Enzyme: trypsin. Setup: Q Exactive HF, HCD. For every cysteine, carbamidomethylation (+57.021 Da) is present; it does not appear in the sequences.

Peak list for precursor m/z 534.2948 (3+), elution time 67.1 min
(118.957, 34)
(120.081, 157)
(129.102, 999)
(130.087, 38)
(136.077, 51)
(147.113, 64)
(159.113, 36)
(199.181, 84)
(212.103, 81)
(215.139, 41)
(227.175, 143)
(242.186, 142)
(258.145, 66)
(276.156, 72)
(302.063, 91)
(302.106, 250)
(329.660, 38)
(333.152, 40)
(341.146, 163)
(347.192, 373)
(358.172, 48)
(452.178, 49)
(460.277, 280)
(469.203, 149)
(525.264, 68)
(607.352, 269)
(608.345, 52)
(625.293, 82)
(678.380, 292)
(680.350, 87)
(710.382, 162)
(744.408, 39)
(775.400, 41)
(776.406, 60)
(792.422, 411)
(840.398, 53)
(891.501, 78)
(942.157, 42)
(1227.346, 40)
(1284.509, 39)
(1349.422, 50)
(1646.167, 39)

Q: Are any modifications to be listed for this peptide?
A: None to report.

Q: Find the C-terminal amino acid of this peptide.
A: Lysine (K).

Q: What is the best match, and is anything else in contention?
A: {"IKPNEQVNAFLAEK": "99%"}

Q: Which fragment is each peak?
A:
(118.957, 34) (unassigned)
(120.081, 157) (Imm-F)
(129.102, 999) (y1-H2O)
(130.087, 38) (y1-NH3)
(136.077, 51) (unassigned)
(147.113, 64) (y1)
(159.113, 36) (unassigned)
(199.181, 84) (unassigned)
(212.103, 81) (internal PN)
(215.139, 41) (unassigned)
(227.175, 143) (unassigned)
(242.186, 142) (b2)
(258.145, 66) (y2-H2O)
(276.156, 72) (y2)
(302.063, 91) (unassigned)
(302.106, 250) (unassigned)
(329.660, 38) (unassigned)
(333.152, 40) (unassigned)
(341.146, 163) (internal PNE)
(347.192, 373) (y3)
(358.172, 48) (unassigned)
(452.178, 49) (unassigned)
(460.277, 280) (y4)
(469.203, 149) (internal PNEQ)
(525.264, 68) (unassigned)
(607.352, 269) (y5)
(608.345, 52) (unassigned)
(625.293, 82) (unassigned)
(678.380, 292) (y6)
(680.350, 87) (y12++)
(710.382, 162) (b6)
(744.408, 39) (y13++)
(775.400, 41) (y7-NH3)
(776.406, 60) (unassigned)
(792.422, 411) (y7)
(840.398, 53) (unassigned)
(891.501, 78) (y8)
(942.157, 42) (unassigned)
(1227.346, 40) (unassigned)
(1284.509, 39) (unassigned)
(1349.422, 50) (unassigned)
(1646.167, 39) (unassigned)

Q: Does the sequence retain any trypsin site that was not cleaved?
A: No, none.

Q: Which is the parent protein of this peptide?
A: tRNA uridine 5-carboxymethylaminomethyl modification enzyme MnmG (mnmG, A0A3Q8CXQ8, Liquorilactobacillus hordei), residues 492 to 505.

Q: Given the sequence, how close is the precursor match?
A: +0.3 ppm, based on a calculated m/z of 534.2946.

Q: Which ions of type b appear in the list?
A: b2 and b6.